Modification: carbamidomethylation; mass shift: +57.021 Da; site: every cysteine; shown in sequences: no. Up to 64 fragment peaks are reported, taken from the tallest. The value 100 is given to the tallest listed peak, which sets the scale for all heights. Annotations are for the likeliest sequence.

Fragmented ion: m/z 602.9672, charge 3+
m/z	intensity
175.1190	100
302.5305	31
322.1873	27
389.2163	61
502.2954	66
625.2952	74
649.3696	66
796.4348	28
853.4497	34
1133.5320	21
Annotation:
* 175.1190 = y1
* 322.1873 = b3
* 389.2163 = y3
* 502.2954 = y4
* 625.2952 = b6
* 649.3696 = y5
* 796.4348 = y6
* 853.4497 = y7
Top candidate: LAHSTDPMTGFFLVDR
Confidence in the match: confident
Mods: none
Elemental formula: C81H123N21O24S
Calculated mass: 1805.8771 Da
Precursor error: +1.5 ppm
Cleavages seen: 8 of 15
Neutral mass: 1805.880 Da
Stretches of unproven order: L1-H3, S4-D6, P7-T9, V14-D15

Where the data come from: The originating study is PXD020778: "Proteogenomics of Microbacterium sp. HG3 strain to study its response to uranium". Sampled organism(s): Microbacterium sp. Sample details: strain: HG3. Protein cleavage by trypsin. Run on Q Exactive HF.